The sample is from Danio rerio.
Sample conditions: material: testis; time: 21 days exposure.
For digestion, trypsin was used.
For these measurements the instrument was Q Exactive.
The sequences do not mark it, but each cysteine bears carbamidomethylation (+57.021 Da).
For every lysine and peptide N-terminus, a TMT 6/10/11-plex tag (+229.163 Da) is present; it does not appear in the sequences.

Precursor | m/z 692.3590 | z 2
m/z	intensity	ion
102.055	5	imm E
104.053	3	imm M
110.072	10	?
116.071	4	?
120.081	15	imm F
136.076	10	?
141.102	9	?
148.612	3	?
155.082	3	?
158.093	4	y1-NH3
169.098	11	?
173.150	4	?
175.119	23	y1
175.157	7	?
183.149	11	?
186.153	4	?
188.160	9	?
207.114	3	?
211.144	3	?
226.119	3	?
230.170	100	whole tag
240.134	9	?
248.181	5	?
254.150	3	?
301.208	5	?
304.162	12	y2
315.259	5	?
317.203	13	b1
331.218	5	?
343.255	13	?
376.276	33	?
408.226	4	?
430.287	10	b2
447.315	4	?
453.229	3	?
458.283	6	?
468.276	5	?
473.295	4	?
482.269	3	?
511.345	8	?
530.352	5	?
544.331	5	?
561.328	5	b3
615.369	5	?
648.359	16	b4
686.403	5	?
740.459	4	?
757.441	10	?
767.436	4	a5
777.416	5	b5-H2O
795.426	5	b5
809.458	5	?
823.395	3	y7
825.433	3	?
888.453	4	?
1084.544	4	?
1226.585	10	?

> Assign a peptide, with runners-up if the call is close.
SLMSFVGEER
Estimated probability: 0.99

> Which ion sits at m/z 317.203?
m/z 317.203 is identified as b1, representing the first residue (S), charge 1+.

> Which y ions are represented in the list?
y1, y2 and y7.

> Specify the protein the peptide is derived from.
Uracil-DNA glycosylase (unga, Q7ZVD1), residues 91 to 100.

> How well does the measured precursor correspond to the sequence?
Calc. m/z 692.3606, error -2.3 ppm.